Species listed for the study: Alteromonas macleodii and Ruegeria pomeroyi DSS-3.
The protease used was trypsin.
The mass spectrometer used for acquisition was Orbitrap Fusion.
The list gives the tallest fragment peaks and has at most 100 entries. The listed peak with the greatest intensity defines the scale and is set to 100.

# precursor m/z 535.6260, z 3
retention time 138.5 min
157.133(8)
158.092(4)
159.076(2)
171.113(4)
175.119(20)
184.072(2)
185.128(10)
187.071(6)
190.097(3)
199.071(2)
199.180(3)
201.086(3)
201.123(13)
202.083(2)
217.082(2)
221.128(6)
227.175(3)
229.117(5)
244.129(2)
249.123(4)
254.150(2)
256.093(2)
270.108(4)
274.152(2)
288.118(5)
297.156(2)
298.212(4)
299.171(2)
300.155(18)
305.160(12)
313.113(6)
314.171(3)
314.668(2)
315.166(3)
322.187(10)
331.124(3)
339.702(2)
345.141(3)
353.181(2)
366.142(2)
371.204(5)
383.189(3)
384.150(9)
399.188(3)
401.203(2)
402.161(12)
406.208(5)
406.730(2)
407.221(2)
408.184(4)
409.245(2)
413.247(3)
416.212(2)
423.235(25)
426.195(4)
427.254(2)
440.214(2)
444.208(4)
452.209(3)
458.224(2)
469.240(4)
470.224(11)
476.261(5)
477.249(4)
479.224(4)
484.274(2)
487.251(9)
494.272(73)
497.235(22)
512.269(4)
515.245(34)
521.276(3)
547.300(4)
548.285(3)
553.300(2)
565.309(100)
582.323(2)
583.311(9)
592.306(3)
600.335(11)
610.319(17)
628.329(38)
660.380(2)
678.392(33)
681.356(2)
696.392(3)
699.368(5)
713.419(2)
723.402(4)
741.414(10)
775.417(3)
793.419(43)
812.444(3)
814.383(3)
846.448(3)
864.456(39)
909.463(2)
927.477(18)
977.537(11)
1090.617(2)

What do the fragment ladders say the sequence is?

Precursor m/z 535.6260 at 3+ works out to 1603.856 Da neutral mass.

y series | from C-terminus | start H2O + H+ (19.018):
y1 175.119: +156.101 = R
y2 322.187: +147.068 = F
y3 423.235: +101.048 = T
y4 494.272: +71.037 = A
y5 565.309: +71.037 = A
y6 678.392: +113.083 = L/I
y7 793.419: +115.027 = D
y8 864.456: +71.037 = A
y9 977.537: +113.081 = L/I
y10 1090.617: +113.080 = L/I
Intact peptide (MH+) less the final y ion: 514.25 = an unassigned stretch

The b-ion series, read from the N-terminus, with a start of 1.007 (one proton):
b2 171.113: +170.106 = a mass that would fit A + V, or G + L/I
b4 315.166: +144.053 = a mass that would fit G + S
b5 444.208: +129.042 = E
b6 515.245: +71.037 = A
b7 628.329: +113.084 = L/I
b8 741.414: +113.085 = L/I
b9 812.444: +71.030 = A
b10 927.477: +115.033 = D

Partial sequence: <170.106><144.053>EALLADLAATFR. Each L may be isoleucine.

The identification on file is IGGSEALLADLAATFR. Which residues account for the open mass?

170.106: IG, 170.106 by calculation
144.053: GS, 144.053 by calculation
Peptide mass: 1603.857 Da (calculated).

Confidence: secure, 99%
Marked peaks:
157.133 → internal-AL-CO
158.092 → y1-NH3
159.076 → internal-AD-CO
171.113 → b2
175.119 → y1
184.072 → internal-GGS-H2O
185.128 → internal-AL
187.071 → internal-AD
199.071 → internal-SE-H2O
199.180 → internal-LL-CO
201.086 → internal-EA
201.123 → internal-DL-CO
202.083 → internal-GGS
217.082 → internal-SE
221.128 → internal-TF-CO
227.175 → internal-LL
229.117 → internal-DL
244.129 → internal-AAT
249.123 → internal-TF
270.108 → internal-SEA-H2O
274.152 → y5-H2O++
288.118 → internal-SEA
297.156 → b4-H2O
298.212 → internal-ALL
300.155 → internal-LAD
305.160 → y2-NH3
314.171 → internal-EAL
315.166 → b4
322.187 → y2
331.124 → internal-GGSE
339.702 → y6++
345.141 → internal-GSEA
401.203 → internal-SEAL
406.208 → y3-NH3
416.212 → a5
423.235 → y3
426.195 → b5-H2O
427.254 → internal-EALL
444.208 → b5
476.261 → y4-H2O
477.249 → y4-NH3
487.251 → a6
494.272 → y4
497.235 → b6-H2O
515.245 → b6
547.300 → y5-H2O
548.285 → y5-NH3
565.309 → y5
600.335 → a7
610.319 → b7-H2O
628.329 → b7
660.380 → y6-H2O
678.392 → y6
713.419 → a8
723.402 → b8-H2O
741.414 → b8
793.419 → y7
812.444 → b9
846.448 → y8-H2O
864.456 → y8
909.463 → b10-H2O
927.477 → b10
977.537 → y9
1090.617 → y10